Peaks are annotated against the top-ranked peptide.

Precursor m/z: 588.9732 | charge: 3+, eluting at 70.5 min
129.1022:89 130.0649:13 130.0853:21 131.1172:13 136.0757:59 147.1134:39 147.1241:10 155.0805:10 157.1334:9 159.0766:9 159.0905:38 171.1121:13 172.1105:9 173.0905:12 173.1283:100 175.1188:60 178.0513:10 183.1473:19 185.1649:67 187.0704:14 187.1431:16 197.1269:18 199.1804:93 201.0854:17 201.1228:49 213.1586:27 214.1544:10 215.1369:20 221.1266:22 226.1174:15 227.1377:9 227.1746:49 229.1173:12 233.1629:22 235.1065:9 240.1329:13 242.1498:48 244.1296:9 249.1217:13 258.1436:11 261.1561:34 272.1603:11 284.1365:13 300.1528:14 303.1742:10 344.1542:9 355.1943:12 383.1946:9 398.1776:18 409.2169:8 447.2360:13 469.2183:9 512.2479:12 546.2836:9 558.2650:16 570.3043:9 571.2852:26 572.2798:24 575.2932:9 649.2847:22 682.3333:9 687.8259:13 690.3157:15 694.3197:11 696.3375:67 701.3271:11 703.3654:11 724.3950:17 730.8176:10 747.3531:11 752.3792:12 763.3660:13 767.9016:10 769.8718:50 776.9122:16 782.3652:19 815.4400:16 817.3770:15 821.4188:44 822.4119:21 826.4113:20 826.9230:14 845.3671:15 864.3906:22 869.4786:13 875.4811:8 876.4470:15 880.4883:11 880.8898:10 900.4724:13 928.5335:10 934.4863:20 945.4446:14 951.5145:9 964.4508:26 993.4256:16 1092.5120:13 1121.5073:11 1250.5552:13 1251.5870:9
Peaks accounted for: y1 (147.11), y2 (261.16), y3 (447.24), y4 (575.29), y5 (690.32), y11 2+ (696.34), y12 2+ (769.87), y13 2+ (826.41), b2 (227.17), y1-H2O (129.10), y1-NH3 (130.09), y2-NH3 (244.13), y4-NH3 (558.27), y11-NH3 2+ (687.83), a2 (199.18), Imm-Y (136.08), Imm-W (159.09)
Rank 1: ILFPGRDYIDQWNK, probability 0.99
PTMs: none
Formula: C83H121N21O22
Theoretical neutral mass: 1763.8995 Da
Backbone bonds with an ion: 8 of 13
Residues the ladder does not order: P4-I9

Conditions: The biological material was derived from Homo sapiens. Sample conditions: material: frontal cortex; clinical group: normal. Proteins were subjected to digestion with trypsin. How were the spectra acquired? On Q Exactive HF, using HCD.